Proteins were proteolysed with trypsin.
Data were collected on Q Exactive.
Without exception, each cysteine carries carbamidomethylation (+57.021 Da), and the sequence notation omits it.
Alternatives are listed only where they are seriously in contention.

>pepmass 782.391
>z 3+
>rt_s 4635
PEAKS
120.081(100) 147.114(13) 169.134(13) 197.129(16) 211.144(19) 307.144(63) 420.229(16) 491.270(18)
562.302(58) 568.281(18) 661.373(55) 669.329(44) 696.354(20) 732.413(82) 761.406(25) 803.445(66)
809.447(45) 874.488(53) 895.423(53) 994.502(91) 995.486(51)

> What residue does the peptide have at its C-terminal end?
The residue is lysine (K).

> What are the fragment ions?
{"120.081": "imm. F", "147.114": "y1", "211.144": "PL internal", "307.144": "y2", "420.229": "y3", "491.270": "y4", "562.302": "y5", "568.281": "PPLME internal", "661.373": "y6", "669.329": "b6", "732.413": "y7", "803.445": "y8", "895.423": "b8", "994.502": "b9"}

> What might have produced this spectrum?
TPPLMEPEVFSDAQAAVAALCK
Chance of being right: 98%

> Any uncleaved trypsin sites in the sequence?
No missed sites.